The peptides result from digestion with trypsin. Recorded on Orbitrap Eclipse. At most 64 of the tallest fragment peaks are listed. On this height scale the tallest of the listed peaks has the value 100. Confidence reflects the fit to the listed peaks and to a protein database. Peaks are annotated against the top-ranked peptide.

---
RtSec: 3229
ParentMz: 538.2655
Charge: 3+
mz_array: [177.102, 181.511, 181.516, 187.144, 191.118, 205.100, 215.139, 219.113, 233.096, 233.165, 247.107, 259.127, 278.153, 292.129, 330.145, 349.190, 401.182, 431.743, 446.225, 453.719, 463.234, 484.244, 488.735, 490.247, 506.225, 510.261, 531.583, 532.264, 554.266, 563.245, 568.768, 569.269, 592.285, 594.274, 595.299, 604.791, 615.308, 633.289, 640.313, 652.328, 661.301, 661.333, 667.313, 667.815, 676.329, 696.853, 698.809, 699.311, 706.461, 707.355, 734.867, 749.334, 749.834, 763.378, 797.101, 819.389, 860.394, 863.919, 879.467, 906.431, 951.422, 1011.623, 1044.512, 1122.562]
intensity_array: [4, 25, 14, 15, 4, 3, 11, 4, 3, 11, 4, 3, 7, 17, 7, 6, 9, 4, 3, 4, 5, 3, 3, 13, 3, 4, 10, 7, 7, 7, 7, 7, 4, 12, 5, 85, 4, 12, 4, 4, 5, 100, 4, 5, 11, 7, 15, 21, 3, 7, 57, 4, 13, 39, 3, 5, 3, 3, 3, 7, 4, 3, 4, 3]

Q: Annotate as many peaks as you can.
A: 187.144 is int IT-CO | 215.139 is int IT | 278.153 is y2 | 292.129 is b3 | 349.190 is y3 | 453.719 is b8++ | 463.234 is y4 | 490.247 is y12+++ | 510.261 is b9++ | 532.264 is parent-H2O+++ | 554.266 is y9++ | 594.274 is y5 | 604.791 is y10++ | 652.328 is y11-H2O++ | 661.333 is y11++ | 707.355 is y6 | 734.867 is y12++ | 763.378 is y13++ | 906.431 is b8 | 951.422 is y8

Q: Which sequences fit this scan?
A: SGFITRDELMNAMK [99%]